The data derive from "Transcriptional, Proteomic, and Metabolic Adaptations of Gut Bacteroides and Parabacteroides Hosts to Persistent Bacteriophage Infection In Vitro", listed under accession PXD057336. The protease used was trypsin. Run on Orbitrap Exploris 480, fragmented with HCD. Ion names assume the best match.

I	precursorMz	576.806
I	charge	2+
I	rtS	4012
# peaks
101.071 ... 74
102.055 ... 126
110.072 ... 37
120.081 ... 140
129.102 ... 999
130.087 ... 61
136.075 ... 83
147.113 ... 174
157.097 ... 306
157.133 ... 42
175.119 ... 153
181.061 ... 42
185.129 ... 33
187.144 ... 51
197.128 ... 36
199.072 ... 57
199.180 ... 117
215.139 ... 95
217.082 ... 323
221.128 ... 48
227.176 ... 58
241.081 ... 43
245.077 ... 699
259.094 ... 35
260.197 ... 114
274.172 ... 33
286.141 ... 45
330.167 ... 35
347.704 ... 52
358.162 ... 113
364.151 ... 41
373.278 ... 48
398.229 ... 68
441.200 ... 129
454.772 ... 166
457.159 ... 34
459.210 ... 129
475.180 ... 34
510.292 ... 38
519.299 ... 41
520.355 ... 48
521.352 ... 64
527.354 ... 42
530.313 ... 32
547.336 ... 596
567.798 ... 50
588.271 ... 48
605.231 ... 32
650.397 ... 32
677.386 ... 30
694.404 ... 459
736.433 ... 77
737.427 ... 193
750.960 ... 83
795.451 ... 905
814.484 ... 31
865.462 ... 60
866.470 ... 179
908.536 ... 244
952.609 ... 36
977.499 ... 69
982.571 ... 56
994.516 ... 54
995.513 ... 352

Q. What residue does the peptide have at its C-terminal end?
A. Residue: arginine (R).

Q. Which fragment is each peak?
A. {"y1 +R": 175.119, "y4 +PFK": 547.336, "y4^2": 274.172, "y5 +F": 694.404, "y5^2": 347.704, "y6 +T": 795.451, "y6^2": 398.229, "y7 +I": 908.536, "y7^2": 454.772, "y8^2 +E": 519.299, "b2 +DE": 245.077, "b3 +I": 358.162, "b4 +T": 459.210, "y4-17": 530.313, "y8-18^2": 510.292, "b4-18": 441.200, "b5-18": 588.271, "a2": 217.082, "a3": 330.167, "parent-18^2": 567.798, "int. IT-28": 187.144, "int. IT-18": 197.128, "int. IT": 215.139, "E immonium": 102.055, "F immonium": 120.081}

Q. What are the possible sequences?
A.
1. DEITFPFKR	0.99

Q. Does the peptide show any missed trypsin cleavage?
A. 1 (after K8).

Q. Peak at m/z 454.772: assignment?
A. At m/z 454.772 the ion is y7^2, which denotes the last 7 residues (ITFPFKR), charge 2+.

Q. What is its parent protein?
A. Histidine--tRNA ligase (hisS, Q8A6N7, Bacteroides thetaiotaomicron), residues 116 to 124 (not unique: other genes encoding it, 2).

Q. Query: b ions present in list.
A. b2, b3 and b4.